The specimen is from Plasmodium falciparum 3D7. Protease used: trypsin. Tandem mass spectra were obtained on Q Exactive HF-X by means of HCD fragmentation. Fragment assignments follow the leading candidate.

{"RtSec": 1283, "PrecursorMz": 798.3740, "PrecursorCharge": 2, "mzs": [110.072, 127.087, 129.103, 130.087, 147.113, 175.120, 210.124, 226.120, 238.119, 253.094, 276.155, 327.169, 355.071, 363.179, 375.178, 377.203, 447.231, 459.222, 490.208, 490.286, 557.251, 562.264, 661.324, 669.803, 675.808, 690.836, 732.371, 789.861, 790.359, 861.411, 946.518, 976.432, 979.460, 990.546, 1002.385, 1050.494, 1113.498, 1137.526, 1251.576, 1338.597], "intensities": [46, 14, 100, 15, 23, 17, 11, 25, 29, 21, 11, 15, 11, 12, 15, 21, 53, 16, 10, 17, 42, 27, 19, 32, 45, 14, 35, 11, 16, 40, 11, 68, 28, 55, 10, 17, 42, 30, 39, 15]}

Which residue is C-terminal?
The residue is lysine (K).

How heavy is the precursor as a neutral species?
1594.733 Da, from (m/z − 1.00728) × 2.

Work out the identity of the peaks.
147.11: y1, 276.16: y2, 377.20: y3, 490.29: y4, 979.46: y9, 1050.49: y10, 1137.53: y11, 1251.58: y12, 459.22: b4, 129.10: y1-H2O, 130.09: y1-NH3, 327.17: b3-H2O, 789.86: precursor-NH3 2+, 790.36: precursor-NH3 2+ iso1

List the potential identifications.
TDKNSASTDADITEK, probability 99%

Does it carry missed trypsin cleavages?
1, located after K3.

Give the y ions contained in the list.
y1, y2, y3, y4, y9, y10, y11 and y12.